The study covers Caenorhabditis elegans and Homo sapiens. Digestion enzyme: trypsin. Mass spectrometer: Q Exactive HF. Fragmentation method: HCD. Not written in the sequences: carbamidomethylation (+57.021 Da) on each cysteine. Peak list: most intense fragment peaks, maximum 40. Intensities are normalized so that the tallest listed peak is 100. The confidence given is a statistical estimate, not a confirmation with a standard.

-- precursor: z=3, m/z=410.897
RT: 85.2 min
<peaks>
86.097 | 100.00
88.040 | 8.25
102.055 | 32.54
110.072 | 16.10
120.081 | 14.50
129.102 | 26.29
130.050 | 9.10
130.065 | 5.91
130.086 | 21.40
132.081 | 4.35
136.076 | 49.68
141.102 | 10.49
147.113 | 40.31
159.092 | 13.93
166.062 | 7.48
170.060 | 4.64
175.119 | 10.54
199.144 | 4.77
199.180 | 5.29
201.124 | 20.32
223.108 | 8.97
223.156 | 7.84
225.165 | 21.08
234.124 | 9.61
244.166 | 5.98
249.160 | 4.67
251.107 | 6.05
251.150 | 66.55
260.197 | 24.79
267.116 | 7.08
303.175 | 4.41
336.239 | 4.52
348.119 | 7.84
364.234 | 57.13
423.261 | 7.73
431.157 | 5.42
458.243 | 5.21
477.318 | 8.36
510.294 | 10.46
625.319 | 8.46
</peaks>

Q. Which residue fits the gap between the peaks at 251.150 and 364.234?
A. The spacing of 113.084 matches leucine or isoleucine (L/I), whose residue mass is 113.084.

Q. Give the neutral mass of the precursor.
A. The value is 1229.669 Da, the product of (m/z − 1.00728) and 3.

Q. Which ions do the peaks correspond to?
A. y1 +K 147.113, y2 +L 260.197, y3 +Y 423.261, y4 +S 510.294, y5 +D 625.319, b2 +LH 251.150, b3 +I 364.234, b4 +I 477.318, y1-H2O 129.102, y1-NH3 130.086, a2 223.156, a3 336.239, imm L/I 86.097, imm D 88.040, imm E 102.055, imm H 110.072, imm Y 136.076

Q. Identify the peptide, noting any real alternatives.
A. LHIIEDSYLK
Estimated probability: 0.99

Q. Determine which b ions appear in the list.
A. b2, b3 and b4.

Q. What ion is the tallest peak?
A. At m/z 86.097: imm L/I, corresponding to the immonium ion of leucine or isoleucine.

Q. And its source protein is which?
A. Nuclear anchorage protein 1 (anc-1, Q9N4M4, Caenorhabditis elegans), residues 1507 to 1516.